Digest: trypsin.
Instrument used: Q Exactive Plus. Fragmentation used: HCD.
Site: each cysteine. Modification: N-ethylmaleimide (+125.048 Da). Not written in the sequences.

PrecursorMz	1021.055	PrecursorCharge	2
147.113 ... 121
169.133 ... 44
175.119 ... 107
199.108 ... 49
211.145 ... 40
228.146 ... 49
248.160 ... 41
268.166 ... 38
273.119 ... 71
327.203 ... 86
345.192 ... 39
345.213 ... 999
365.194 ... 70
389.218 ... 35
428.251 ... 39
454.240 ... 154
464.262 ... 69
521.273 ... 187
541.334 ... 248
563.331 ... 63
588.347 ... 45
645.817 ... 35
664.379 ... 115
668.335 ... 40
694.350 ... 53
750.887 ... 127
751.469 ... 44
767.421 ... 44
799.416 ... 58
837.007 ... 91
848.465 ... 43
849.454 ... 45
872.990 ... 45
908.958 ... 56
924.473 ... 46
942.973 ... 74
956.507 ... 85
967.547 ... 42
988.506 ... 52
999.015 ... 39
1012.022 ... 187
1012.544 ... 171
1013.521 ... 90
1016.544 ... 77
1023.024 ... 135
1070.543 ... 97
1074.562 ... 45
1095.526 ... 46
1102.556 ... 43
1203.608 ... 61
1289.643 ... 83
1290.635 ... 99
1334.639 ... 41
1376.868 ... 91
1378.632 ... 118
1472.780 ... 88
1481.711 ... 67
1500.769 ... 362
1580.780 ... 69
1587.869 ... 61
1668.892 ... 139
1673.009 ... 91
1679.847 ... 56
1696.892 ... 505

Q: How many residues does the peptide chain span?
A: Peptide length = 19 residues.

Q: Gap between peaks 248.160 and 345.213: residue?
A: The residue mass of proline (P) is 97.053, which matches the gap of 97.053.

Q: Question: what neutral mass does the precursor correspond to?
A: 2040.095 Da, which is the difference m/z − 1.00728 multiplied by 2.

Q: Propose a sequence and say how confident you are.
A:
- RAPEPLPSPEESPLPVPTK | 0.99

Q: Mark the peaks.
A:
* 345.213 = y3
* 1696.892 = b16
* 1500.769 = b14
* 541.334 = y5
* 1012.544 = p-NH3(2+)
* 454.240 = b4
* 1668.892 = a16
* 750.887 = b14(2+)
* 147.113 = y1
* 664.379 = b6
* 1290.635 = b12
* 1472.780 = a14
* 327.203 = y3-H2O
* 1587.869 = y15
* 1203.608 = b11
* 799.416 = b15(2+)
* 694.350 = b13(2+)
* 199.108 = PT internal
* 228.146 = b2
* 1074.562 = b10
* 751.469 = y7
* 848.465 = b8
* 967.547 = y9
* 248.160 = y2
* 211.145 = PL internal
* 645.817 = b12(2+)

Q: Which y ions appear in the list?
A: y1, y2, y3, y5, y7, y9 and y15.